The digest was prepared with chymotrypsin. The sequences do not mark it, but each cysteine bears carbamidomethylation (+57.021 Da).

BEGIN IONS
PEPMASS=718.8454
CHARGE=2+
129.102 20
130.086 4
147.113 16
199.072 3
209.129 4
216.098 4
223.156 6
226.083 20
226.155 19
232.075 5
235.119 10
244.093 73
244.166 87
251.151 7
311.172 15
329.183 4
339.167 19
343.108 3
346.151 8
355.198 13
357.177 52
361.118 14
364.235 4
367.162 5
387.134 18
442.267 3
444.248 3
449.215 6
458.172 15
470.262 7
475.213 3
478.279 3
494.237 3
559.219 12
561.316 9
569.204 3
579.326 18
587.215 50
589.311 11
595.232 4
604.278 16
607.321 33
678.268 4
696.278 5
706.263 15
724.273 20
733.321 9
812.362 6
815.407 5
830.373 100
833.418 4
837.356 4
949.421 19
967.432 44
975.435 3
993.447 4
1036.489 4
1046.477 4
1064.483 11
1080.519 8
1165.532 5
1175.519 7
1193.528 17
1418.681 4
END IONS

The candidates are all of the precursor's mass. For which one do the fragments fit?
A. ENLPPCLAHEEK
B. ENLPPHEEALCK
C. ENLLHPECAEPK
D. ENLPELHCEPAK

C
b and y ion matches: 4 for A, 4 for B, 17 for C and 8 for D.

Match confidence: secure, 99%
Assignments: [(129.102, "y1-H2O"), (130.086, "y1-NH3"), (147.113, "y1"), (216.098, "a2"), (223.156, "internal LH-CO"), (226.083, "b2-H2O"), (226.155, "y2-H2O"), (232.075, "internal CA"), (235.119, "internal HP"), (244.093, "b2"), (244.166, "y2"), (251.151, "internal LH"), (329.183, "a3"), (339.167, "b3-H2O"), (343.108, "internal ECA-H2O"), (355.198, "y3-H2O"), (357.177, "b3"), (361.118, "internal ECA"), (364.235, "internal LLH"), (367.162, "y6^2"), (387.134, "internal PEC"), (442.267, "a4"), (444.248, "y4"), (458.172, "internal PECA"), (470.262, "b4"), (475.213, "y8-H2O^2"), (478.279, "internal NLLH"), (579.326, "a5"), (587.215, "internal PECAE"), (589.311, "b5-H2O"), (604.278, "y5"), (607.321, "b5"), (733.321, "y6"), (812.362, "y7-H2O"), (815.407, "b7-H2O"), (830.373, "y7"), (833.418, "b7"), (949.421, "y8-H2O"), (967.432, "y8"), (975.435, "b8-H2O"), (993.447, "b8"), (1036.489, "a9"), (1046.477, "b9-H2O"), (1064.483, "b9"), (1080.519, "y9"), (1165.532, "a10"), (1175.519, "b10-H2O"), (1193.528, "b10")]